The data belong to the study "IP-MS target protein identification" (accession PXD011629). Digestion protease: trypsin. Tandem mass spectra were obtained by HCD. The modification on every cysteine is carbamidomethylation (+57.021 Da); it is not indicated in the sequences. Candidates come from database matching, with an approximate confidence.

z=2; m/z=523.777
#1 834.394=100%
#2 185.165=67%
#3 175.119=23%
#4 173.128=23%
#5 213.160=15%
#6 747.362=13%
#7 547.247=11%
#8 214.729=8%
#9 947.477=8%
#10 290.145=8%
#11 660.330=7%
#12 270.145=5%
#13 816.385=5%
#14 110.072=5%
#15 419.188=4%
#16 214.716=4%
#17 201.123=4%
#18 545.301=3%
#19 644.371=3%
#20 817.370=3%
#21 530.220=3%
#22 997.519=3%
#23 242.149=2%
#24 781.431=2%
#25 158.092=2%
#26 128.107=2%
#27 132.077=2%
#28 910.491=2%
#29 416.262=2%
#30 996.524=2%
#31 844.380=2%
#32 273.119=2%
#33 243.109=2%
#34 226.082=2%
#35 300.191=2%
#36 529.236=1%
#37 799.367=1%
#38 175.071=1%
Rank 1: VISSLQEDR
Est. probability: 99%
PTMs: none
Formula: C43H75N13O17
Calculated monoisotopic mass: 1045.5404 Da
Intensity explained: 79%
Fragment annotation:
#1 834.394=100% [y7+]
#2 185.165=67% [a2+]
#3 175.119=23% [y1+]
#4 173.128=23% [none]
#5 213.160=15% [b2+]
#6 747.362=13% [y6+]
#7 547.247=11% [y4+]
#8 214.729=8% [none]
#9 947.477=8% [y8+]
#10 290.145=8% [y2+]
#11 660.330=7% [y5+]
#12 270.145=5% [none]
#13 816.385=5% [y7-H2O+]
#14 110.072=5% [none]
#15 419.188=4% [y3+]
#16 214.716=4% [none]
#17 201.123=4% [none]
#18 545.301=3% [none]
#19 644.371=3% [none]
#20 817.370=3% [y7-NH3+]
#21 530.220=3% [y4-NH3+]
#22 997.519=3% [none]
#23 242.149=2% [LQ internal]
#24 781.431=2% [none]
#25 158.092=2% [y1-NH3+]
#26 128.107=2% [none]
#27 132.077=2% [none]
#28 910.491=2% [none]
#29 416.262=2% [none]
#30 996.524=2% [none]
#31 844.380=2% [none]
#32 273.119=2% [y2-NH3+]
#33 243.109=2% [none]
#34 226.082=2% [none]
#35 300.191=2% [b3+]
#36 529.236=1% [y4-H2O+]
#37 799.367=1% [none]
#38 175.071=1% [SS internal]
Looks chimeric with: SINQQSGAHVELQR, charge 3, m/z 522.94; its peaks: b2+ at 201.123, y3+ at 416.262, y4+ at 545.301, y5+ at 644.371, y6+ at 781.431, y9+ at 996.524